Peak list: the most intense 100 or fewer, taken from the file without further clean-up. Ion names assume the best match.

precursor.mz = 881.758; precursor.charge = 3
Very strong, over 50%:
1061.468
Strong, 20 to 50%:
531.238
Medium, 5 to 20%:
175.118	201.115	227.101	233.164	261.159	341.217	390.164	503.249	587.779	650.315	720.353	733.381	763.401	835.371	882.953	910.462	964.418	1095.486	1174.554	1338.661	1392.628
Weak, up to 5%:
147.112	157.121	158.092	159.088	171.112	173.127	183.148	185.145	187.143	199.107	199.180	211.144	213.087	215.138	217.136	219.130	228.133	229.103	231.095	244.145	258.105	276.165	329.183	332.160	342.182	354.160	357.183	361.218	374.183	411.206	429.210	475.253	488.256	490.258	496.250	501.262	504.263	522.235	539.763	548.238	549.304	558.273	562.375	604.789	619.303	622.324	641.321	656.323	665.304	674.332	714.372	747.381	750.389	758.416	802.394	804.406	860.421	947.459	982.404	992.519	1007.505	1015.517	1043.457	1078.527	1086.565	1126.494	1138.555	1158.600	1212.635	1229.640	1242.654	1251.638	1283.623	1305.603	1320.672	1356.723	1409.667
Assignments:
1061.468  y9
531.238  y9²⁺
1174.554  y10
650.315  b5
763.401  b6
910.462  b7
175.118  y1
233.164  a2
964.418  y8
835.371  y7
227.101  int(PE)
1392.628  y12
720.353  y6
587.779  y10²⁺
503.249  int(PEYI)
261.159  b2
390.164  int(PEY)
1338.661  b11
1138.555  b9
211.144  int(LP)
1251.638  b10
199.107  int(PE-CO)
183.148  int(LP-CO)
1043.457  y9-H2O
522.235  y9-H2O²⁺
361.218  y3
1305.603  y11
622.324  a5
1320.672  b11-H2O
1007.505  b8
490.258  y4
619.303  y5
342.182  int(PML)
231.095  int(TE)
332.160  int(MLS)
158.092  y1-NH3
213.087  int(TE-H2O)
What it could be: {"IFPEYIFPMLSMLPEDTEESVR": 0.99}
Mods: none; Share of listed intensity explained: 63%; Bonds covered: 17 of 21; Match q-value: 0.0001

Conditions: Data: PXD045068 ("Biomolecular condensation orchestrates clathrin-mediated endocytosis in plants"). Taxon: Arabidopsis thaliana. The sample: strain: PSB-D; material: cell suspension culture. Proteins were digested with trypsin. The instrument used was Q Exactive.